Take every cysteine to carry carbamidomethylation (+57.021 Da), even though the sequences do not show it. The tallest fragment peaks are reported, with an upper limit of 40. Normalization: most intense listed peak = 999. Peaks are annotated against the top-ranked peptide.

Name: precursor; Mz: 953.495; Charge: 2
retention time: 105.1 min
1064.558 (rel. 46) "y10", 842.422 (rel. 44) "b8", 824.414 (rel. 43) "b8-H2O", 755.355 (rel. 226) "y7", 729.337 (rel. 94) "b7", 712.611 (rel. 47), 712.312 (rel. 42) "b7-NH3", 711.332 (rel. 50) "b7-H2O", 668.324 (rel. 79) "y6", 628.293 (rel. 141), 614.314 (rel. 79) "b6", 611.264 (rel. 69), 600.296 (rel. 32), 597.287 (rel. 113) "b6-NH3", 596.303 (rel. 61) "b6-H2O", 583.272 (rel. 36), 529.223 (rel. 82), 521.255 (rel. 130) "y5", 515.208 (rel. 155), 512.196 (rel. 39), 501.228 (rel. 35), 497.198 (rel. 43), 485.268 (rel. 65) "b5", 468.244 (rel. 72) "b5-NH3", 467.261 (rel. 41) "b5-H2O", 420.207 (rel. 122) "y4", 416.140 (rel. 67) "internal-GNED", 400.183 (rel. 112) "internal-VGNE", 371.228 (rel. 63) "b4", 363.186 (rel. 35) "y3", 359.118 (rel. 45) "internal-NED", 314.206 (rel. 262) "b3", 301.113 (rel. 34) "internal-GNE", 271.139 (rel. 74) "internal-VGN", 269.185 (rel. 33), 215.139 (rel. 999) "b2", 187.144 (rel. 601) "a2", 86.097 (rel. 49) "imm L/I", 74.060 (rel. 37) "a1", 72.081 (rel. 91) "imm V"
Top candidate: TIVGNEDIPLVSFTGSEK, high
Elemental formula: C84H136N20O30
Monoisotopic mass: 1904.9731 Da
Explained intensity: 84%
Backbone bonds with an ion: 12 of 17
Protein match: aldehyde dehydrogenase (NAD(+)) (CNAG_00735, J9VME7)
Precursor neutral mass: 1904.975 Da
Residues whose order the peaks leave open: T1-I2, P9-V11, S16-K18

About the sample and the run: Organism: Cryptococcus neoformans VNI. Experimental condition: strain: clinical isolate 2807 (VNI); material: cytoplasmic protein extract of yeast cells; medium: minimal medium. Digestion enzyme: trypsin. The instrument was Q Exactive HF.